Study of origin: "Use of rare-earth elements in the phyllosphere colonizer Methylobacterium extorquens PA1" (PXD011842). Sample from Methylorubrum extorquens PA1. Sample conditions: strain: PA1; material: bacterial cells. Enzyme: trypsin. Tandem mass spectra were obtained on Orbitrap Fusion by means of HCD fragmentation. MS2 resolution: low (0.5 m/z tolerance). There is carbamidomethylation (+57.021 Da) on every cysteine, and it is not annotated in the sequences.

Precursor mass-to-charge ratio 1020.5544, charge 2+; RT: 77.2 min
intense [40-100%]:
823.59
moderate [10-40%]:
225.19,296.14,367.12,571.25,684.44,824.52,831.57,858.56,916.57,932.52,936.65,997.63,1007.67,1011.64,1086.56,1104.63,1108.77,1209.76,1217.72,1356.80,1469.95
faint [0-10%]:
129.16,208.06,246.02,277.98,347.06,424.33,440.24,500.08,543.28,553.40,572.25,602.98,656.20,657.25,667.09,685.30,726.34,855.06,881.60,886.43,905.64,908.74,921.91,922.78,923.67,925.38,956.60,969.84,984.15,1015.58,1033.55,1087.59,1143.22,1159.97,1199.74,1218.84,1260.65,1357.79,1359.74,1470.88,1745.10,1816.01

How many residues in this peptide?
It has 21 residues.

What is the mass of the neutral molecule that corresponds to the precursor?
First m/z − 1.00728, then × 2: 2039.094 Da.

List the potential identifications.
SHAAGFIFTTALPPAVAAAAR
P(correct): 99%

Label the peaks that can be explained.
- b2, 225.19
- b3, 296.14
- b4, 367.12
- b5, 424.33
- a6, 543.28
- b6-H2O, 553.40
- b6, 571.25
- b6 iso1, 572.25
- b7, 684.44
- b7 iso1, 685.30
- y9, 823.59
- y9 iso1, 824.52
- b8, 831.57
- y19^2, 908.74
- b9, 932.52
- y10, 936.65
- y11, 1007.67
- prec-H2O^2, 1011.64
- b10-H2O, 1015.58
- b10, 1033.55
- b11-H2O, 1086.56
- b11-H2O iso1, 1087.59
- b11, 1104.63
- y12, 1108.77
- b12-H2O, 1199.74
- y13, 1209.76
- b12, 1217.72
- b12 iso1, 1218.84
- y14, 1356.80
- y14 iso1, 1357.79
- y15, 1469.95
- y15 iso1, 1470.88
- y18, 1745.10
- y19, 1816.01

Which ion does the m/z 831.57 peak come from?
m/z 831.57 is assigned as b8, that is, the first 8 residues (SHAAGFIF), charge 1+.

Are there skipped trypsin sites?
Count: 0.

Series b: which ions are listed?
b2, b3, b4, b5, b6, b7, b8, b9, b10, b11 and b12.